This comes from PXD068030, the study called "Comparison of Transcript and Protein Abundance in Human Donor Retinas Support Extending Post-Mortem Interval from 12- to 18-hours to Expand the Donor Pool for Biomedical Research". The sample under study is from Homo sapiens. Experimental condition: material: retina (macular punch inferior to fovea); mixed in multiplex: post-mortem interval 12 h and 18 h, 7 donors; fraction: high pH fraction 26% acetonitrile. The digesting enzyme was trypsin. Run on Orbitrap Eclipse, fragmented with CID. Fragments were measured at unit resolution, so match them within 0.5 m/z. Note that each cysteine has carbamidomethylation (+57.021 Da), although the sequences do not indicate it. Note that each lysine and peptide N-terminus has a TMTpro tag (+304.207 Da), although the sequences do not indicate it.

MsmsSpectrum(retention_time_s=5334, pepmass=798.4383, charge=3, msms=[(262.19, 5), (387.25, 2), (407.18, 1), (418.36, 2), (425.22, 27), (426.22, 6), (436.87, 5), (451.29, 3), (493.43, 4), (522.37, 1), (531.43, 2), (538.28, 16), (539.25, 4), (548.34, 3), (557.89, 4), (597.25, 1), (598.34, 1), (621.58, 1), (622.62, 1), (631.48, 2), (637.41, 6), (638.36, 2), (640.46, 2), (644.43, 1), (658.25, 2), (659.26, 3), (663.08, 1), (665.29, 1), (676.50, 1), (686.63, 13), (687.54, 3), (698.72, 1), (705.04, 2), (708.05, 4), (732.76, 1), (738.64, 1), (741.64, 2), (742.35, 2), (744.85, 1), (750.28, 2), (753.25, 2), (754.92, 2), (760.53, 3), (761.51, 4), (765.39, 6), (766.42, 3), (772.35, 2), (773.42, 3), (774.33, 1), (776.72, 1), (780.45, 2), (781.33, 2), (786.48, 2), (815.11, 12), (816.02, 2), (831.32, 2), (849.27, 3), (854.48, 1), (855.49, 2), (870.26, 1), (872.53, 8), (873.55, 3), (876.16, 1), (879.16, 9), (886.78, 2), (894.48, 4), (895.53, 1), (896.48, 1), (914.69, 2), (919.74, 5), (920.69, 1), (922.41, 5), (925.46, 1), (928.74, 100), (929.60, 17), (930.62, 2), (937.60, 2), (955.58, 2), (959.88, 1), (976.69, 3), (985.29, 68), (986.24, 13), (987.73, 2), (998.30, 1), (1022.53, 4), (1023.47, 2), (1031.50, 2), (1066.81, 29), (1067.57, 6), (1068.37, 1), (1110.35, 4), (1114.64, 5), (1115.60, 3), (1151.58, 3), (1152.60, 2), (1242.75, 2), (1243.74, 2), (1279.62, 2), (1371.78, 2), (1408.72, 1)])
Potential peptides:
* LLQNVLEQEQEQVLYSR - 99%
Calculated mass: 2392.2923 Da | Error: +0.3 ppm | Share of listed intensity explained: 69% | Protein: Nesprin-1 (SYNE1, Q8NF91) | Position in protein: 6312-6328 | Protein's organism: Homo sapiens | Precursor neutral mass: 2392.293 Da | Order not fixed by the main ion series: L1-N4, S16-R17
Assigned peaks: 262.19 (y2) | 425.22 (y3) | 426.22 (y3 iso1) | 538.28 (y4) | 539.25 (y4 iso1) | 637.41 (y5) | 638.36 (y5 iso1) | 640.46 (y10^2+) | 686.63 (b9^2+) | 705.04 (y11^2+) | 761.51 (y12^2+) | 765.39 (y6) | 766.42 (y6 iso1) | 773.42 (b4) | 774.33 (b4 iso1) | 815.11 (b11^2+) | 872.53 (b5) | 873.55 (b5 iso1) | 879.16 (b12^2+) | 894.48 (y7) | 895.53 (y7 iso1) | 928.74 (b13^2+) | 985.29 (b14^2+) | 1022.53 (y8) | 1023.47 (y8 iso1) | 1066.81 (b15^2+) | 1114.64 (b7) | 1115.60 (b7 iso1) | 1151.58 (y9) | 1152.60 (y9 iso1) | 1242.75 (b8) | 1243.74 (b8 iso1) | 1279.62 (y10) | 1371.78 (b9)